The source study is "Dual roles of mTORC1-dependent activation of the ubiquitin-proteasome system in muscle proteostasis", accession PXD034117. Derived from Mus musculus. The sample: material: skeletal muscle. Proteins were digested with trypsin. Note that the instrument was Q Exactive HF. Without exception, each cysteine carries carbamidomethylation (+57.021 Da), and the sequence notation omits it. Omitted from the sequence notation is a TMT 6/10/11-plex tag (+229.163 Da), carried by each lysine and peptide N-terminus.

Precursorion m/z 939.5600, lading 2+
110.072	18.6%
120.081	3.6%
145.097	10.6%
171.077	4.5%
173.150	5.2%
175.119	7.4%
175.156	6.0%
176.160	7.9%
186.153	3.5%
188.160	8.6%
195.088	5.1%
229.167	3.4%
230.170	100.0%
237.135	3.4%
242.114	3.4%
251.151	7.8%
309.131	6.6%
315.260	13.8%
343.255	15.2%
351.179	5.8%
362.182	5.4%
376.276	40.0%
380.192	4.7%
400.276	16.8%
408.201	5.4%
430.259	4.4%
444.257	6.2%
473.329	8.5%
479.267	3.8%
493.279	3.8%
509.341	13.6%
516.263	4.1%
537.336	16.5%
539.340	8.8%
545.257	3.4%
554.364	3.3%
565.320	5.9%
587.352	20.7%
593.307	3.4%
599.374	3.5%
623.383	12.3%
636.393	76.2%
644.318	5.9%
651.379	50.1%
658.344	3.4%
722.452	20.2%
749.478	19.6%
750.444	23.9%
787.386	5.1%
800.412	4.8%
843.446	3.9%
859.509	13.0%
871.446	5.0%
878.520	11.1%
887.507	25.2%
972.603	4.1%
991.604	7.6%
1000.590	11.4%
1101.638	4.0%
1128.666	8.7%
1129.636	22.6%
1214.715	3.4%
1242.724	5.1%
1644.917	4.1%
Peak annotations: 376.276 [y(1) +K]; 539.340 [y(2) +Y]; 636.393 [y(3) +P]; 749.478 [y(4) +L]; 878.520 [y(5) +E]; 991.604 [y(6) +L]; 1128.666 [y(7) +H]; 343.255 [b(1) +I]; 400.276 [b(2) +G]; 537.336 [b(3) +H]; 651.379 [b(4) +N]; 750.444 [b(5) +V]; 887.507 [b(6) +H]; 444.257 [b(6)++]; 1000.590 [b(7) +L]; 1129.636 [b(8) +E]; 565.320 [b(8)++]; 1242.724 [b(9) +L]; 315.260 [a(1)]; 509.341 [a(3)]; 623.383 [a(4)]; 722.452 [a(5)]; 859.509 [a(6)]; 1101.638 [a(8)]; 1214.715 [a(9)]; 195.088 [int. GH]; 237.135 [int. VH]; 251.151 [int. HL]; 309.131 [int. GHN]; 351.179 [int. HNV]; 362.182 [int. HLE-H2O]; 380.192 [int. HLE]; 408.201 [int. GHNV]; 493.279 [int. HLEL]; 110.072 [Imm-H]; 230.170 [cleaved tag]
Best match: IGHNVHLELPYK
Confidence: firm, 99%
Mods: only the fixed ones
Formula: C82[13C]8H142N20[15N]2O21
Error: +6.7 ppm
Intensity explained: 80%
Bond coverage: 11 of 11
Organism: Mus musculus
Measured neutral mass: 1877.105 Da